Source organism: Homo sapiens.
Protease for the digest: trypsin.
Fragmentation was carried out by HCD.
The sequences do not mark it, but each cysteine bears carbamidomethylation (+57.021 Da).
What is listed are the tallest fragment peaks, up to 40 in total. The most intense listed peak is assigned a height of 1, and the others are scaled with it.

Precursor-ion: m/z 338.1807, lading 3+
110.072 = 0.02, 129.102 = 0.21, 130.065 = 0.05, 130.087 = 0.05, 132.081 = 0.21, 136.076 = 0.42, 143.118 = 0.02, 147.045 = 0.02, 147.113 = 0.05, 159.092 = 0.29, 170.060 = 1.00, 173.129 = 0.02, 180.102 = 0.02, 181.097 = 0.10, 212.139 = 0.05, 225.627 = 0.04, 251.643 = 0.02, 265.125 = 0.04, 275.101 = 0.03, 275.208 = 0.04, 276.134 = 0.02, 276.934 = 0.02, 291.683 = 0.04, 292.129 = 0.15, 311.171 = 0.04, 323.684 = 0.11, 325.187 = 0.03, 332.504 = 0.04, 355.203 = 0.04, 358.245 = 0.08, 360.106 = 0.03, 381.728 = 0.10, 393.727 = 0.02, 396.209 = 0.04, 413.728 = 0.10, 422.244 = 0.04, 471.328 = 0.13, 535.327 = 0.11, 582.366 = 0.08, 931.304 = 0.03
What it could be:
1. WYQIM(ox)KK, probability 99%
Modified residues: oxidation on M5 | Calculated monoisotopic mass: 1011.5212 Da | From protein: TATA box-binding protein-associated factor RNA polymerase I subunit B (TAF1B, Q53T94) | Location: 403-409 | Organism: Homo sapiens
What each peak is:
  129.102 y1-18
  130.087 y1-17
  136.076 imm Y
  147.113 y1
  159.092 imm W
  275.208 y2
  323.684 y5-17^2
  332.504 prec-17^3
  358.245 y3-64
  381.728 y6-64^2
  413.728 y6^2
  422.244 y3
  471.328 y4-64
  535.327 y4